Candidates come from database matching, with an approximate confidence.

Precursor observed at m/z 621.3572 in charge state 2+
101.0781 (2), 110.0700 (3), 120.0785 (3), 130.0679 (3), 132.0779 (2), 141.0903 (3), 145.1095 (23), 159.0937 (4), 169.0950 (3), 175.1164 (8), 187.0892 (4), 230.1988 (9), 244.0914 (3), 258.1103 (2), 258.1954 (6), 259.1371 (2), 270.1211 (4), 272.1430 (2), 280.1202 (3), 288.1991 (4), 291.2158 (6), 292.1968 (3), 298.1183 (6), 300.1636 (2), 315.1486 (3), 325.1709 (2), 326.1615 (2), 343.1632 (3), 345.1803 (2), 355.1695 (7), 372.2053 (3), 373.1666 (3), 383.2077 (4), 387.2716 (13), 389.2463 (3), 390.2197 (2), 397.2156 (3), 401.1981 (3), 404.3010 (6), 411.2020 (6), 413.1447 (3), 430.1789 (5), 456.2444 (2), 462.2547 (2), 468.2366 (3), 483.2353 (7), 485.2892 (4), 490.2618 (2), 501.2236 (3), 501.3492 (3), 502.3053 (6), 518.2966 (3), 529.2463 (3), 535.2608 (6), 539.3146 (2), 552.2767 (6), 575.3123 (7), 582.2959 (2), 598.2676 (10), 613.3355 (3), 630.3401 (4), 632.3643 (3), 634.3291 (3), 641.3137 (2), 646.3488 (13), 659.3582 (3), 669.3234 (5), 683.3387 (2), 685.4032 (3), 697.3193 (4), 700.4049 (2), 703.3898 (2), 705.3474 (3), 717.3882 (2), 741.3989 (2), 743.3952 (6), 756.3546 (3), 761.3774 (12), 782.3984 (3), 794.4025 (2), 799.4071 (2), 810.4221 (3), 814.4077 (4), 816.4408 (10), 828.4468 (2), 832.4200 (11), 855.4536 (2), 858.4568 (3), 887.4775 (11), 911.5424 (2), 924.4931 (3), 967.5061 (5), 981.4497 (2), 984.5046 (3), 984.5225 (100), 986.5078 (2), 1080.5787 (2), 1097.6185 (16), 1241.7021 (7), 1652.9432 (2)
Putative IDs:
1) [iTRAQ4plex]-IPAWQDVLR, 99%
Chemical formula: C55[13C]3H92N15[15N]O14
Precursor error: -4.1 ppm
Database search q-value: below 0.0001
From protein: 2,3-bisphosphoglycerate-independent phosphoglycerate mutase (gpmI-1, B7JBS1)
Residues: 94-102
Residues the ladder does not order: W4-Q5
Labelled peaks: 984.5225 -> y8 | 145.1095 -> whole tag | 387.2716 -> y3 | 887.4775 -> y7 | 816.4408 -> y6 | 598.2676 -> PAWQD internal | 230.1988 -> a1 | 175.1164 -> y1 | 483.2353 -> PAWQ internal | 502.3053 -> y4 | 258.1954 -> b1 | 967.5061 -> y8-NH3 | 159.0937 -> imm W | 288.1991 -> y2 | 613.3355 -> y5-NH3 | 343.1632 -> QDV internal | 529.2463 -> WQDV internal | 799.4071 -> y6-NH3 | 855.4536 -> b6 | 456.2444 -> QDVL internal

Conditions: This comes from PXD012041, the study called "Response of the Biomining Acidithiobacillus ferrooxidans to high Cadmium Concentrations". Taxon: Acidithiobacillus ferrooxidans ATCC 53993. Digestion: trypsin. Measurements were performed with TripleTOF 5600 as the instrument.